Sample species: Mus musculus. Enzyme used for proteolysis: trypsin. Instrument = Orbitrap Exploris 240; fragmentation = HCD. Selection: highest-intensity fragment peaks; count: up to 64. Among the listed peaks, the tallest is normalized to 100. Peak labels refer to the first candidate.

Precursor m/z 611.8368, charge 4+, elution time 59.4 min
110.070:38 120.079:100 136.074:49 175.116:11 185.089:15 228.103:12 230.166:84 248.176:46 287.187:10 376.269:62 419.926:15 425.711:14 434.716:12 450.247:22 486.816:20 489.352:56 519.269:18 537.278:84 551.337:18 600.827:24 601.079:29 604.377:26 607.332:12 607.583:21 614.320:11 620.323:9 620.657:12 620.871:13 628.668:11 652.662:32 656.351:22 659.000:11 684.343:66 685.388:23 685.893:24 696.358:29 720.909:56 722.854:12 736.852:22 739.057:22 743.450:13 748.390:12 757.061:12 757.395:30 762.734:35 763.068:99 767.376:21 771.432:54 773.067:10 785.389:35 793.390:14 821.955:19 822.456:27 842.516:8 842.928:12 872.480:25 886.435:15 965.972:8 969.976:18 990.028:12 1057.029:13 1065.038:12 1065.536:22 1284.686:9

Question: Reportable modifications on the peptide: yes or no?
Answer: Yes, specifically a TMT 6/10/11-plex tag on the N-terminus and a TMT 6/10/11-plex tag on K17.

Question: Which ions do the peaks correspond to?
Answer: 120.08 Imm-F; 537.28 b3; 230.17 tag ion; 684.34 b4; 376.27 y1; 720.91 y10-NH3 2+; 489.35 y2; 771.43 y11-NH3 2+; 136.07 Imm-Y; 785.39 b5; 652.66 b15 3+; 757.40 a5; 822.46 y12-NH3 2+ 13C; 604.38 y3; 872.48 y13-NH3 2+; 685.89 y9-NH3 2+ 13C; 685.39 y9-NH3 2+; 736.85 b11 2+; 450.25 b2; 656.35 a4; 767.38 b5-H2O; 607.58 p-NH3 4+; 486.82 y6 2+; 821.96 y12-NH3 2+; 969.98 b15-NH3 2+; 551.34 y7 2+; 519.27 b3-H2O; 886.44 b6; 419.93 y8 3+; 793.39 b12 2+; 743.45 y4-NH3; 620.87 y8-NH3 2+; 842.93 b13 2+; 607.33 p-H2O 4+; 614.32 b14 3+; 287.19 b1; 842.52 y5-NH3

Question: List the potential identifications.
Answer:
1) (tmt)-GYSFTTTAEREIVRDIK(tmt) 99%

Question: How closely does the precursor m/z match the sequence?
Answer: The computed m/z is 611.8442; the error is therefore -12.1 ppm.

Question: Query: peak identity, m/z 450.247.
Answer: That peak, m/z 450.247, is b2: the first 2 residues (GY), charge 1+.

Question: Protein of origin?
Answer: Actin, cytoplasmic 2 (Actg1, P63260), residues 197 to 213; it is shared, with other genes numbering 1.

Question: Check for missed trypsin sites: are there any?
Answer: The sequence shows 2: after R10 and R14.